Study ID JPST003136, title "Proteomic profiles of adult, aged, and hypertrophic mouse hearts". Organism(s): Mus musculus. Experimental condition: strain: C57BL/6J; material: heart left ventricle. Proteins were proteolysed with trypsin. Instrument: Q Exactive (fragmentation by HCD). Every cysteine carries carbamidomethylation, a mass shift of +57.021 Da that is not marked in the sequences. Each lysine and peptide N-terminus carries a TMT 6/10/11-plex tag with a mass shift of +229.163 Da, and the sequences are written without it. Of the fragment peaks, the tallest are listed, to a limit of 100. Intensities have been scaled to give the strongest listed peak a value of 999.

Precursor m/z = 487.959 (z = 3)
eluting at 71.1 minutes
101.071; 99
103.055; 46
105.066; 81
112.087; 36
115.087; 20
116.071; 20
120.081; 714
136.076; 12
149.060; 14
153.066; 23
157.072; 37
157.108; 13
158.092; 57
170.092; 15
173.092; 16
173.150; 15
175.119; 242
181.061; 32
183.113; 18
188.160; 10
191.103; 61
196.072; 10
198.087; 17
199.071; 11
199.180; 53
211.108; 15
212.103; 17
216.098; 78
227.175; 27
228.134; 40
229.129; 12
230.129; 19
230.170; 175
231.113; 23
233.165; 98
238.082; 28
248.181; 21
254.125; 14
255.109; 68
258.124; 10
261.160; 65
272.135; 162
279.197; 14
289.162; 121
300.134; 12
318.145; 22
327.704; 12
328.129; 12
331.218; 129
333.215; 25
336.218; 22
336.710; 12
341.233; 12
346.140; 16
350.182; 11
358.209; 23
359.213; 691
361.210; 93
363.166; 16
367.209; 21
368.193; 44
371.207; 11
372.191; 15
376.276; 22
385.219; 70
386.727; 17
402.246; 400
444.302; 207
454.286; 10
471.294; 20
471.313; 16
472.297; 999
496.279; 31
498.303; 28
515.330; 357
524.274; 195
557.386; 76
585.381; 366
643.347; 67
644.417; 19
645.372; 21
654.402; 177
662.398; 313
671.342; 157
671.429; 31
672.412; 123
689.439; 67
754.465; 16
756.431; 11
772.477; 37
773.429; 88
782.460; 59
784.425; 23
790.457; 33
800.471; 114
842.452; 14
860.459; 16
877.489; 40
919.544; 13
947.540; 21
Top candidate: ELISQFLLNR (prob. 99%)
PTMs: only the fixed ones
Elemental formula: C64[13C]4H113N16[15N]O18
Theoretical neutral mass: 1460.8554 Da
Intensity explained: 79%
Bonds covered: 9 of 9
Species: Mus musculus
Measured neutral mass: 1460.855 Da
Fragment ions:
ion	m/z
imm. Q	101.071
imm. R-NH3	112.087
imm. F	120.081
y1-H2O+	157.108
y1-NH3+	158.092
y1+	175.119
internal-SQ-H2O	198.087
internal-LI-CO	199.180
internal-SQ	216.098
internal-LI	227.175
internal-LN	228.134
whole tag	230.170
internal-FL-CO	233.165
internal-FL	261.160
y2-NH3+	272.135
y2+	289.162
a1+	331.218
b1+	359.213
internal-SQF	363.166
y3-NH3+	385.219
y3+	402.246
a2+	444.302
b2-H2O+	454.286
b2+	472.297
y4-NH3+	498.303
y4+	515.330
a3+	557.386
b3+	585.381
a4+	644.417
y5-NH3+	645.372
b4-H2O+	654.402
y5+	662.398
b4+	672.412
a5+	772.477
y6-NH3+	773.429
b5-H2O+	782.460
y6+	790.457
b5+	800.471
y7-NH3+	860.459
y7+	877.489
a6+	919.544
b6+	947.540